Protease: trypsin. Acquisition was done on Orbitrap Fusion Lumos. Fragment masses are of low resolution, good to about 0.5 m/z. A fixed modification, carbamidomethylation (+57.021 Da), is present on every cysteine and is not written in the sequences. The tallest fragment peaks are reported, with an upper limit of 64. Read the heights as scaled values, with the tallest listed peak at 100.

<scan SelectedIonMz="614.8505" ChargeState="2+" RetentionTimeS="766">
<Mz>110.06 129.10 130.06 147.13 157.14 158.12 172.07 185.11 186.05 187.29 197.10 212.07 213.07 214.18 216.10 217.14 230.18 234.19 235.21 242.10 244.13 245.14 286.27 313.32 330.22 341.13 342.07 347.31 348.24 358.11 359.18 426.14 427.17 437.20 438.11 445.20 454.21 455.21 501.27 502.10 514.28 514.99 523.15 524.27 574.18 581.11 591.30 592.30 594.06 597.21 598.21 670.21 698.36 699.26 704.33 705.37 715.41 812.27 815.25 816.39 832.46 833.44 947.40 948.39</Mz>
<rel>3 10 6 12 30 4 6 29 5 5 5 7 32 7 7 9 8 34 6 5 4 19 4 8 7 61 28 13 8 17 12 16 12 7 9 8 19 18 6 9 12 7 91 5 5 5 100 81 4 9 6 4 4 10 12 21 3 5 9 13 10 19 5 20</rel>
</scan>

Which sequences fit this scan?
  LAPDQIPFISK (confidence 0.99)

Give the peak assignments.
129.10 is y1-H2O | 147.13 is y1 | 157.14 is a2 | 185.11 is b2 | 216.10 is y2-H2O | 217.14 is y2-NH3 | 234.19 is y2 | 330.22 is y3-NH3 | 347.31 is y3 | 523.15 is y9++ | 591.30 is y5 | 704.33 is y6 | 832.46 is y7

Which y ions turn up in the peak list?
y1, y2, y3, y5, y6, y7 and y9.

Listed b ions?
b2.

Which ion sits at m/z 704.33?
m/z 704.33 is y6: the last 6 residues (IPFISK), charge 1+.

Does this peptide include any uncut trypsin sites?
Missed sites: 0.